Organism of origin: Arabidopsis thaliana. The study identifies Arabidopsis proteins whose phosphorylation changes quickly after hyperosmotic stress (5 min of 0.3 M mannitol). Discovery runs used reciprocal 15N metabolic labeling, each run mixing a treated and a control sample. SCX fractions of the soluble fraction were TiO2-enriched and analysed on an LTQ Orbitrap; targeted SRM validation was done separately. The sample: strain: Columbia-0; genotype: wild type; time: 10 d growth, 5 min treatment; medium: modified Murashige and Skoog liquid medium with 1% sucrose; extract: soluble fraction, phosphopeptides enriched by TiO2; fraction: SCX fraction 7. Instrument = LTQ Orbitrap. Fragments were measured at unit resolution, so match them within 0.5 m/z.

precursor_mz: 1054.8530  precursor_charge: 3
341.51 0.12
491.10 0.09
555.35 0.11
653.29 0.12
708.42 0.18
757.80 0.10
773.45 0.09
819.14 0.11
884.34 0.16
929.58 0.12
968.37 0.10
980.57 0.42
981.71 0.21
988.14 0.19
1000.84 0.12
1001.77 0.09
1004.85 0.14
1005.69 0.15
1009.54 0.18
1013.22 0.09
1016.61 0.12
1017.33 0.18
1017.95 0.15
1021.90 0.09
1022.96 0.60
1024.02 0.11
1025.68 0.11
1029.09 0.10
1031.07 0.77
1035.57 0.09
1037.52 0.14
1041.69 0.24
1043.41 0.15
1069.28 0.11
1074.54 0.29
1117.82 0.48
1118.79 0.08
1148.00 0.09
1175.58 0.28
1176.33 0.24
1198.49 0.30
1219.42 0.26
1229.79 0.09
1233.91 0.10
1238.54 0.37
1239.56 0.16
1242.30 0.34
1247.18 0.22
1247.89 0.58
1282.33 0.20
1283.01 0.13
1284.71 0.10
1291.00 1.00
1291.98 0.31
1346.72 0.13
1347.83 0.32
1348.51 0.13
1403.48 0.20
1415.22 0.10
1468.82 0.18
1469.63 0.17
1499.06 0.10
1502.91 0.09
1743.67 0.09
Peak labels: no assignments
Putative peptide: no peptide assigned
Observed mass: 3161.537 Da